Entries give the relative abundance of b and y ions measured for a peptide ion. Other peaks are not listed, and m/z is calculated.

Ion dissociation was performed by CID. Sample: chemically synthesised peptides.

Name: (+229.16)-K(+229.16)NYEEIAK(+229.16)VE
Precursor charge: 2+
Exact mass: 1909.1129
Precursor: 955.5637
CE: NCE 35
#mass|intensity|assignment
561.813|3|b_5++
587.428|26|b_1
604.387|6|y_3
618.355|1|b_6++
653.874|3|b_7++
662.353|1|y_9++
675.424|7|y_4
701.471|5|b_2
788.508|8|y_5
832.503|100|b_8++
864.534|3|b_3
882.037|76|b_9++
917.551|7|y_6
993.577|9|b_4
1046.593|3|y_7
1122.620|14|b_5
1209.656|4|y_8
1235.704|9|b_6
1306.741|11|b_7
1323.699|30|y_9
END

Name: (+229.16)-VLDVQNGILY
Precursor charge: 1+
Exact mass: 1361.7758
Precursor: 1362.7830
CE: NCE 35
#mass|intensity|assignment
442.323|3|b_2
557.350|32|b_3
656.418|15|b_4
784.477|20|b_5
898.520|19|b_6
955.541|39|b_7
1068.625|100|b_8
1181.709|94|b_9
END

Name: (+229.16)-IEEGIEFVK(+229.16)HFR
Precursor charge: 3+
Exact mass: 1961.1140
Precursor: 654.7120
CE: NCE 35
#mass|intensity|assignment
230.127|27|y_3++
322.187|8|y_2
343.254|13|b_1
408.756|5|y_4++
458.290|6|y_5++
459.246|15|y_3
472.297|21|b_2
531.824|100|y_6++
596.345|17|y_7++
601.339|27|b_3
658.361|10|b_4
681.398|57|y_9++
745.919|27|y_10++
752.445|38|b_9++
771.445|15|b_5
810.441|25|y_11++
816.504|14|y_4
820.974|46|b_10++
894.508|79|b_11++
900.488|39|b_6
915.573|5|y_5
1047.556|8|b_7
1062.641|7|y_6
1146.624|5|b_8
1191.684|3|y_7
END